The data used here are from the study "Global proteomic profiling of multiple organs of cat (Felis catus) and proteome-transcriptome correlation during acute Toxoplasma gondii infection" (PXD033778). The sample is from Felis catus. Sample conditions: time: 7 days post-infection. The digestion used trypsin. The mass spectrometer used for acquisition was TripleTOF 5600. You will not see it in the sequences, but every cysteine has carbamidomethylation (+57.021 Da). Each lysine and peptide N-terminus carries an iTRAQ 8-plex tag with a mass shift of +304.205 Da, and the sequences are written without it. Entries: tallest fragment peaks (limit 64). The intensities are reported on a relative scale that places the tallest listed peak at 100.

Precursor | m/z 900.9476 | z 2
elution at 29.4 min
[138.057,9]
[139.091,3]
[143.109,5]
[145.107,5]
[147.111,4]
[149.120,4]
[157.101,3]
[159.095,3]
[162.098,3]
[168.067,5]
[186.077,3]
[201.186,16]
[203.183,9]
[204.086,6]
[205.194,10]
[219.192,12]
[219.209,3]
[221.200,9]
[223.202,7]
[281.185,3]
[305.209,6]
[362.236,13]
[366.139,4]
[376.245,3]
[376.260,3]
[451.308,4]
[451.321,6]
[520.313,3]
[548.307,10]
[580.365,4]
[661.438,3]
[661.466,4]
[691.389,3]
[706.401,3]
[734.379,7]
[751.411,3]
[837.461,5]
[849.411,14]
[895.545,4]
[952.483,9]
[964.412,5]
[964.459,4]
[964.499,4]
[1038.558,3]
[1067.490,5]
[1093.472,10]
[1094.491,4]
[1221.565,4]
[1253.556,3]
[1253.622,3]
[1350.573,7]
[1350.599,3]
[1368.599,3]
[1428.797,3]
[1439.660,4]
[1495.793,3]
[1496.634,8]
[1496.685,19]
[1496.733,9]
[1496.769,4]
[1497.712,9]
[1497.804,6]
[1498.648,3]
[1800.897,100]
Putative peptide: GWWDDEQEK
Probability: 0.99
PTMs: only the fixed ones; Precursor error: -7.4 ppm; Matched intensity: 45%; Bonds covered: 8 of 8; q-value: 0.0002; Protein: 2-oxoisovalerate dehydrogenase subunit alpha (TMEM91, A0ABI7XAC1); Position in protein: 471-479; Taxon: Felis catus
Labelled peaks: 451.321 -> y1, 580.365 -> y2, 837.461 -> y4, 952.483 -> y5, 1439.660 -> y8, 362.236 -> b1, 548.307 -> b2, 734.379 -> b3, 849.411 -> b4, 964.459 -> b5, 1093.472 -> b6, 1221.565 -> b7, 1350.599 -> b8, 691.389 -> y3-17, 520.313 -> a2, 706.401 -> a3, 1800.897 -> p, 159.095 -> immonium W